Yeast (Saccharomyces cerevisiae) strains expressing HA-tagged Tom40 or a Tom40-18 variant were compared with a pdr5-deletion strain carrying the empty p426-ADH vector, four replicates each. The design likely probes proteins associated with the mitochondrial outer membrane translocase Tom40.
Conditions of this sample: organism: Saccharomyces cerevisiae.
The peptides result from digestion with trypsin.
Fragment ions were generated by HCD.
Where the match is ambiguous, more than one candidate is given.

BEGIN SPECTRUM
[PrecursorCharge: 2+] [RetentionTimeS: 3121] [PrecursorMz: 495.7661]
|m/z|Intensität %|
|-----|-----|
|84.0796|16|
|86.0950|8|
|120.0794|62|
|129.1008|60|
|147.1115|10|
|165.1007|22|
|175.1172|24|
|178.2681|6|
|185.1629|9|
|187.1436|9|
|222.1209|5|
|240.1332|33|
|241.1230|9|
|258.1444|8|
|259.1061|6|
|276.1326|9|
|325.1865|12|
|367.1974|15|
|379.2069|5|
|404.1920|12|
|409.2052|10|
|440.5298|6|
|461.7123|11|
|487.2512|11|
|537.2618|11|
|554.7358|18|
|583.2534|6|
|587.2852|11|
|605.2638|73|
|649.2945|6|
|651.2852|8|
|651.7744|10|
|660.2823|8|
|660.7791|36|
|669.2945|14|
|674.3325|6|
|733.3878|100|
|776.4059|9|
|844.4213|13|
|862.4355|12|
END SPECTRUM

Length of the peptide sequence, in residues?
8 amino acid residues.

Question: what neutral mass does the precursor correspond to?
It is 989.518 Da, since (m/z − 1.00728) × 2 gives that value.

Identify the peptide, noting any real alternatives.
KEPVQFDK
Match confidence: confident
Alternatives: none in contention

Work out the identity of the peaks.
y1 147.1115; y3 409.2052; y4 537.2618; y6 733.3878; y6^2+ 367.1974; y7 862.4355; b2 258.1444; b7 844.4213; y1-18 129.1008; b2-18 240.1332; b2-17 241.1230; prec-17^2+ 487.2512; internal-QF 276.1326; internal-PVQ 325.1865; internal-PVQFD 587.2852; imm K-17 84.0796; imm F 120.0794

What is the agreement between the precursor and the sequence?
From the calculated m/z, 495.7664, an error of -0.6 ppm follows.

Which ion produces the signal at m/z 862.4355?
The m/z 862.4355 peak is y7, meaning the last 7 residues (EPVQFDK), charge 1+.

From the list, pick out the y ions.
y1, y3, y4, y6 and y7.